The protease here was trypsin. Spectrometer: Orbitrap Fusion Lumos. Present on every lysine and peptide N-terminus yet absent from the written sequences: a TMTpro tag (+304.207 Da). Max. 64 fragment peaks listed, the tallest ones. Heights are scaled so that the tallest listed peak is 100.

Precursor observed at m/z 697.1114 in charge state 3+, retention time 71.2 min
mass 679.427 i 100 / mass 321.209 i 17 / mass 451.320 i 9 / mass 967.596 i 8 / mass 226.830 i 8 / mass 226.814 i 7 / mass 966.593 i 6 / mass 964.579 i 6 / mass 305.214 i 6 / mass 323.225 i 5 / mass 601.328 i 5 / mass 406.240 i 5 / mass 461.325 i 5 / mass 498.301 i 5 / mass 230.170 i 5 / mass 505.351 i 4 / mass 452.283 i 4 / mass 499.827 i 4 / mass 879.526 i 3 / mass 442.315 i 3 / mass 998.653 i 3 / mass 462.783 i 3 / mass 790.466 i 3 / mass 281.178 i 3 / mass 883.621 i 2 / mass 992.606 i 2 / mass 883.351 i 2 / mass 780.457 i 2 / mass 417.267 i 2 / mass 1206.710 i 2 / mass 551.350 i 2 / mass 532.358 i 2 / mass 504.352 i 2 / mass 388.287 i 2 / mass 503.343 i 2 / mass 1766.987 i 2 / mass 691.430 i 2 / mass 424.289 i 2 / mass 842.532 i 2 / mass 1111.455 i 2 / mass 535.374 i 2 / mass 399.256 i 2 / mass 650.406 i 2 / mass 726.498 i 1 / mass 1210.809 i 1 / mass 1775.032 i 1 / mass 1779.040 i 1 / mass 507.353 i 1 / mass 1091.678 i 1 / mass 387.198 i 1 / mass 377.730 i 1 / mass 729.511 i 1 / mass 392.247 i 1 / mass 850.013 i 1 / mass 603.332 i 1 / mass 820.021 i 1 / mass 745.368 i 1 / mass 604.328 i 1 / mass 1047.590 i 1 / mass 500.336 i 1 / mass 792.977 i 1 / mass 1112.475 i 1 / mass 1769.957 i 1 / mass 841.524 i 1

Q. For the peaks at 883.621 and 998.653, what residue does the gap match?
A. The residue mass of asparagine (N) with deamidation is 115.027, which matches the gap of 115.032.

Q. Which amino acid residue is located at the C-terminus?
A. K, lysine.

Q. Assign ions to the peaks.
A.
305.214  whole tag
424.289  a_1+
442.315  y_2++
451.320  y_1+
452.283  b_1+
499.827  y_3++
551.350  b_2+
691.430  parent-NH3+++
780.457  b_4+
879.526  b_5+
883.621  y_2+
992.606  b_6+
998.653  y_3+
1091.678  b_7+
1206.710  b_8+
1210.809  y_5+

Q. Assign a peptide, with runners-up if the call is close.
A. FVQTVLVN(deam)KK 99%